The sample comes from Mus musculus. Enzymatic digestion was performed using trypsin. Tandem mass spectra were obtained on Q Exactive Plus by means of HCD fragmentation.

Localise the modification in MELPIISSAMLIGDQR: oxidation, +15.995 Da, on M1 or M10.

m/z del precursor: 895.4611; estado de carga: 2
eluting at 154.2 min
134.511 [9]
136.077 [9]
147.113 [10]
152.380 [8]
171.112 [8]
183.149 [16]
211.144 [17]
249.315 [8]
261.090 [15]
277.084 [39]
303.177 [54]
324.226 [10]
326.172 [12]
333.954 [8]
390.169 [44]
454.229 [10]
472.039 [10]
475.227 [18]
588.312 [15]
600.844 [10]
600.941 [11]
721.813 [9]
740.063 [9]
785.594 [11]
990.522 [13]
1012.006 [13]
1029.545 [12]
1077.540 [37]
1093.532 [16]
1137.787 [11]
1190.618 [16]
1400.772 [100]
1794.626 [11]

Agreement with b2+ at 277.084, b3+ at 390.169 and y13+ at 1400.772 is found for M1 but not for M10. The peptide is M[+15.9949]ELPIISSAMLIGDQR; the site is M1.

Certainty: 99%
Assigned peaks:
int(IG) 171.112
int(LP-CO) 183.149
int(LP) 211.144
b2+ 277.084
y2+ 303.177
b3-CH4SO+ 326.172
b3+ 390.169
y4+ 475.227
y5+ 588.312
y9+ 990.522
y10+ 1077.540
y11+ 1190.618
y13+ 1400.772